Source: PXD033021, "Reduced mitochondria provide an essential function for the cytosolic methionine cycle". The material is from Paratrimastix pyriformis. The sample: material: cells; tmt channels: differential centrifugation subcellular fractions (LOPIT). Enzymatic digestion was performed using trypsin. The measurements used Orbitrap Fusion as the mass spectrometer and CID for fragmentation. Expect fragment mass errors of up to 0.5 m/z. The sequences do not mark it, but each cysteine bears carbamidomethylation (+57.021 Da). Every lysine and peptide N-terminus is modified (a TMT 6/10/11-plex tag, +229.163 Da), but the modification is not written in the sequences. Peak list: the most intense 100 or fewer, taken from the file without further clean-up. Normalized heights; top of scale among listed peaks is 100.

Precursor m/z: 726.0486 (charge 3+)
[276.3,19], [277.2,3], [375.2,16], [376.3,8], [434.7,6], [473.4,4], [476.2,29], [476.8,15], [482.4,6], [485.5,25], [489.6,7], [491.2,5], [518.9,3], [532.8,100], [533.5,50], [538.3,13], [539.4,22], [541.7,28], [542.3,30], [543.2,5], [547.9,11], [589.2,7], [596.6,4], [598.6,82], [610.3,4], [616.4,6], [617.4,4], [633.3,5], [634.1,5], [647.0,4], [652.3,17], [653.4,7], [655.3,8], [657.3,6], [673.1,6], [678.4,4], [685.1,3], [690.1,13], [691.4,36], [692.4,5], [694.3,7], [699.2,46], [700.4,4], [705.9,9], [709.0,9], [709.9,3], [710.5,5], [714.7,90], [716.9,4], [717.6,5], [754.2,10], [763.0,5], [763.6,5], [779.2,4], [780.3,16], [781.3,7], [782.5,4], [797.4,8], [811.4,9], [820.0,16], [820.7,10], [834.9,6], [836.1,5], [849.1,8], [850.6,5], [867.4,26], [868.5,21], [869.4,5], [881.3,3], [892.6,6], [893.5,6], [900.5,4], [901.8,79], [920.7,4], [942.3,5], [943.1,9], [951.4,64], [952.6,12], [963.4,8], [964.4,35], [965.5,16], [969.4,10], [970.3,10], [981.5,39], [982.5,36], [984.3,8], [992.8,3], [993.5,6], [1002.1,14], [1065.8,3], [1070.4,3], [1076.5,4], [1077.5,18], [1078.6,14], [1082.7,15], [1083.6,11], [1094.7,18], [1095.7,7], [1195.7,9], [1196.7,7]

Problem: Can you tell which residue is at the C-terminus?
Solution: Residue: arginine (R).

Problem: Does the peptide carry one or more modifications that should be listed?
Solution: Nope.

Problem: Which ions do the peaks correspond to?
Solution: y(2) = 276.3 | y(3) = 375.2 | y(4) = 538.3 | y(5) = 652.3 | y(6) = 780.3 | y(7) = 867.4 | y(8) = 981.5 | y(9) = 1094.7 | y(9)++ = 547.9 | b(5) = 797.4 | b(7) = 969.4 | b(8) = 1082.7 | b(8)++ = 541.7 | b(9) = 1195.7 | b(9)++ = 598.6 | b(11)++ = 699.2 | b(13)++ = 820.0 | b(14)++ = 901.8 | y(8)-NH3 = 964.4 | y(9)-NH3 = 1077.5 | b(8)-H2O++ = 532.8 | b(11)-H2O++ or y(12)++ = 690.1 | b(15)++ or b(7)-H2O = 951.4 | y(5) iso1 = 653.4 | y(6) iso1 = 781.3 | y(8)-NH3 iso1 = 965.5 | y(9)-NH3 iso1 = 1078.6 | b(8) iso1 = 1083.6 | y(9) iso1 = 1095.7 | b(9) iso1 = 1196.7

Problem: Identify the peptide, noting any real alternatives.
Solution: VMSSYATLLNSQNYVTR
Confidence in the match: 0.99

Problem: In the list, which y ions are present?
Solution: y2, y3, y4, y5, y6, y7, y8 and y9.

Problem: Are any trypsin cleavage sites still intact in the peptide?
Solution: There are none.